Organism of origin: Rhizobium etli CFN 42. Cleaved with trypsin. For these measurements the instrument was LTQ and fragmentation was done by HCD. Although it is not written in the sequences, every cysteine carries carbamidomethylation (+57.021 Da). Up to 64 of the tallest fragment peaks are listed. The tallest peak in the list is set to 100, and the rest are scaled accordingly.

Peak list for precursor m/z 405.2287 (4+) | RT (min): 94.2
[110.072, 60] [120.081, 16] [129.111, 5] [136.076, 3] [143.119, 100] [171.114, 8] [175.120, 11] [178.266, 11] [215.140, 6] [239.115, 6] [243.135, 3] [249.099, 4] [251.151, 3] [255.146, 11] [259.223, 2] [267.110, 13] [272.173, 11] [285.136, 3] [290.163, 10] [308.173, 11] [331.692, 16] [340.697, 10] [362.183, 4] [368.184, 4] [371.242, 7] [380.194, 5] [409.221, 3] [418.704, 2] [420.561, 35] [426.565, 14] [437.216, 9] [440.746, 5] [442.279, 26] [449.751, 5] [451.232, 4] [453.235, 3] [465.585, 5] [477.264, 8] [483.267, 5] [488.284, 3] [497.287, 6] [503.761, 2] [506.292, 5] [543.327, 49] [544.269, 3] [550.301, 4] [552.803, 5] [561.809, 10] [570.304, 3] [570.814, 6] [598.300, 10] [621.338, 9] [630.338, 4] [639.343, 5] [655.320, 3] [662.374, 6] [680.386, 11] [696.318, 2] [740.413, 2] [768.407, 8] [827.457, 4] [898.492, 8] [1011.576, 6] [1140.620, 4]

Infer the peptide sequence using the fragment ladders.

Precursor: m/z 405.2287; charge: 4+; neutral mass: 1616.886 Da.

y series read C-terminus first; origin at water plus a proton (19.018):
y1 175.120: +156.102 = R
y2 272.173: +97.053 = P
y3 371.242: +99.069 = V
y4 442.279: +71.037 = A
y5 543.327: +101.048 = T
y6 680.386: +137.059 = H
y7 827.457: +147.071 = F
y8 898.492: +71.035 = A
y9 1011.576: +113.084 = L/I
y10 1140.620: +129.044 = E
What remains between the final y ion and the whole peptide (MH+)? 477.27 = residues left unassigned

Putting the steps together: <477.27>ELAFHTAVPR. This is not a full sequence. L is written for L/I.

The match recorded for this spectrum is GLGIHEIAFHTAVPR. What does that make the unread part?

Gap 477.27 -> GLGIH (477.270)
Total: 1616.879 Da calculated, 1616.886 Da from the precursor.

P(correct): 0.99
Ion assignments:
| m/z | ion |
|---|---|
| 110.07 | H immonium |
| 120.08 | F immonium |
| 143.12 | a2 |
| 171.11 | b2 |
| 175.12 | y1 |
| 215.14 | int(EI-CO) |
| 239.12 | int(HT) |
| 243.14 | int(EI) |
| 249.10 | int(HE-H2O) |
| 251.15 | int(IH) |
| 255.15 | y2-NH3 |
| 267.11 | int(HE) |
| 272.17 | y2 |
| 285.14 | int(FH) |
| 308.17 | int(GIH) |
| 331.69 | y6-H2O++ |
| 340.70 | y6++ |
| 362.18 | int(IHE-H2O) |
| 371.24 | y3 |
| 380.19 | int(IHE) |
| 409.22 | int(HTAV) |
| 426.57 | y11+++ |
| 437.22 | int(GIHE) |
| 440.75 | y8-H2O++ |
| 442.28 | y4 |
| 449.75 | y8++ |
| 451.23 | int(HEIA) |
| 483.27 | y13+++ |
| 497.29 | y9-H2O++ |
| 506.29 | y9++ |
| 543.33 | y5 |
| 561.81 | y10-H2O++ |
| 570.81 | y10++ |
| 630.34 | y11-H2O++ |
| 639.34 | y11++ |
| 662.37 | y6-H2O |
| 680.39 | y6 |
| 827.46 | y7 |
| 898.49 | y8 |
| 1011.58 | y9 |
| 1140.62 | y10 |